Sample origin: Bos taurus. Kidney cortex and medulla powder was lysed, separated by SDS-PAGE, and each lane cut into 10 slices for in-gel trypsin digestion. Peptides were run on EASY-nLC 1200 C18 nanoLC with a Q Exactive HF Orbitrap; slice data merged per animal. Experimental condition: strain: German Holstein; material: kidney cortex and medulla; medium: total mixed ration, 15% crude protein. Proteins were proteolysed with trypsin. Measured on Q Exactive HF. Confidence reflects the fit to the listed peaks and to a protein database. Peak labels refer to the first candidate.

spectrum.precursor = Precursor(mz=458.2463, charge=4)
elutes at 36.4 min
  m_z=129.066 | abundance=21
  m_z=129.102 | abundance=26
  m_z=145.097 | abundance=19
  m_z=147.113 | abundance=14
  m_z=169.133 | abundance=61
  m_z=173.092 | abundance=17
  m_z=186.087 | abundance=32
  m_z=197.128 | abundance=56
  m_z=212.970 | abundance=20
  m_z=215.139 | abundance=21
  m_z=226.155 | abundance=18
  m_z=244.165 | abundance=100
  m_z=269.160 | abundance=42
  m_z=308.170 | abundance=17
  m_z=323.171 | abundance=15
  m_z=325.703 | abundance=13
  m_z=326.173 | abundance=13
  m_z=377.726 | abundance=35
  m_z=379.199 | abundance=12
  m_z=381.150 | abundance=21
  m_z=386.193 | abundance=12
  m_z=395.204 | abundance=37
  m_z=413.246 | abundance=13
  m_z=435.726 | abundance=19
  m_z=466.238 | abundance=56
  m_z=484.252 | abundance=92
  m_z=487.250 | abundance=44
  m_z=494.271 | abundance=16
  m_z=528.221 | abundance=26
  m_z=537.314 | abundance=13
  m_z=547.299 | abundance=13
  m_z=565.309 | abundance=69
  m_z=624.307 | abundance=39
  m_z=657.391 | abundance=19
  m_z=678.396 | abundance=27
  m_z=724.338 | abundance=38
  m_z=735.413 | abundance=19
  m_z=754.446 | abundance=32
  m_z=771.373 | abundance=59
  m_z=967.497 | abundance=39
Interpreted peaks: 147.113 is y1, 244.165 is y2, 487.250 is y5, 624.307 is y6, 771.373 is y7, 386.193 is y7 2+, 435.726 is y8 2+, 967.497 is y9, 484.252 is y9 2+, 323.171 is y9 3+, 395.204 is b4, 466.238 is b5, 565.309 is b6, 678.396 is b7, 735.413 is b8, 129.102 is y1-H2O, 226.155 is y2-H2O, 547.299 is b6-H2O, 537.314 is a6, 169.133 is internal PV-CO, 186.087 is internal GQ, 197.128 is internal PV, 308.170 is internal VHA, 381.150 is internal HGGE
Best candidate: ASVHAVLGQPVFHGGEPK, 99%
Error: -1.3 ppm | Matched intensity: 72% | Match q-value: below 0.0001 | Species: Bos taurus | Measured neutral mass: 1828.956 Da | Order not shown by the fragments: A1-H4, G14-E16